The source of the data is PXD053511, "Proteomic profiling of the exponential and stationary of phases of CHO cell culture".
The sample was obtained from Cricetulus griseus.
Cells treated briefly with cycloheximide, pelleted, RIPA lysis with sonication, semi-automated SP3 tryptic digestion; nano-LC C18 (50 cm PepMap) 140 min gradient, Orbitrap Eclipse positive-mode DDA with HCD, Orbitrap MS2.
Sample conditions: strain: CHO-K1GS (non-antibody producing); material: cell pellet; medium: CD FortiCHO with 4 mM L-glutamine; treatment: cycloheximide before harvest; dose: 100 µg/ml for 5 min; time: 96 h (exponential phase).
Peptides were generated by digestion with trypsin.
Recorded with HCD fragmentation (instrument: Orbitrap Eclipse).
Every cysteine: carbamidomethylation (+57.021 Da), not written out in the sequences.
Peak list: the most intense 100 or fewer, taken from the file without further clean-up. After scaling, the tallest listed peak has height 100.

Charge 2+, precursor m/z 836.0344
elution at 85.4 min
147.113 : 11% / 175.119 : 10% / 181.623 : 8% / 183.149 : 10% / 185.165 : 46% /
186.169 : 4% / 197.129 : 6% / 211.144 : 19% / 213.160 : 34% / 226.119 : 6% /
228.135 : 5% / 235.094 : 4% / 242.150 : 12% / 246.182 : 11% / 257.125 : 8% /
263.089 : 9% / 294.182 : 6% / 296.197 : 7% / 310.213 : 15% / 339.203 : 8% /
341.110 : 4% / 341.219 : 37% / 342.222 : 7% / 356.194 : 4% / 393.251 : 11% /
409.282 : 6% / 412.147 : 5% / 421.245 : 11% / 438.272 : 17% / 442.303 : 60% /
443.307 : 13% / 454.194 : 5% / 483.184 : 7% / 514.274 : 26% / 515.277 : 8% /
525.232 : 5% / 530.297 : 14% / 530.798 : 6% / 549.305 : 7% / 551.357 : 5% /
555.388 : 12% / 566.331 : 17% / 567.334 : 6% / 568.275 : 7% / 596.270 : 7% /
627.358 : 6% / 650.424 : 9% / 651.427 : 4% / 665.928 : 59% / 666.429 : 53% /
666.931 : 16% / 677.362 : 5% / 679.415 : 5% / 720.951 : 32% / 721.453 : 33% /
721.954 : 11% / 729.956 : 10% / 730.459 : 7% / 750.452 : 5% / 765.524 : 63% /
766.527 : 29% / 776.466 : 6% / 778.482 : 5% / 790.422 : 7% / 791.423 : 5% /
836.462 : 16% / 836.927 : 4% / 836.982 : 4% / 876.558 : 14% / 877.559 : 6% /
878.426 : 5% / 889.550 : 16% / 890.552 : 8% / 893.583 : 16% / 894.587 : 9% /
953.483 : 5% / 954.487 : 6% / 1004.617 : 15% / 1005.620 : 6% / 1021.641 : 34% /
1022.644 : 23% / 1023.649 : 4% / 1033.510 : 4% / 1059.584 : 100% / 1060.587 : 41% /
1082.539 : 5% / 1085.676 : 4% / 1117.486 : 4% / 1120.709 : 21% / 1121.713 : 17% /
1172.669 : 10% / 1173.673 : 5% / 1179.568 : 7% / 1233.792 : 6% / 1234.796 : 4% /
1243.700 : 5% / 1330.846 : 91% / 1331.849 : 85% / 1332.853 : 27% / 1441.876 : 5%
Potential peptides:
1. VIQPLVQQPILPVVK, probability 99%
Monoisotopic mass: 1670.0495 Da; Mass error: +2.9 ppm; Bonds covered: 11 of 14; Neutral mass: 1670.054 Da; Order not fixed by the main ion series: V1-I2, P9-I10, P12-V13
Assignments:
147.113  y1
183.149  PL-CO internal
185.165  a2
186.169  a2 M+1
197.129  PV internal
211.144  PL internal
213.160  b2
226.119  QP internal
228.135  VQ internal
242.150  IQ internal
246.182  y2
257.125  QQ internal
296.197  PVV internal
310.213  PLV internal
339.203  IQP internal
341.219  b3
342.222  b3 M+1
356.194  VQQ internal
409.282  LPVV internal
421.245  b4-NH3
438.272  b4
442.303  y4
443.307  y4 M+1
551.357  b5
555.388  y5
566.331  PLVQQ internal
567.334  PLVQQ internal M+1
650.424  b6
651.427  b6 M+1
665.928  y12++
666.429  y12++ M+1
666.931  y12++ M+2
729.956  y13++
730.459  y13++ M+1
765.524  y7
766.527  y7 M+1
778.482  b7
876.558  y8-NH3
877.559  y8-NH3 M+1
893.583  y8
894.587  y8 M+1
1004.617  y9-NH3
1005.620  y9-NH3 M+1
1021.641  y9
1022.644  y9 M+1
1023.649  y9 M+2
1120.709  y10
1121.713  y10 M+1
1233.792  y11
1234.796  y11 M+1
1330.846  y12
1331.849  y12 M+1
1332.853  y12 M+2
1441.876  y13-NH3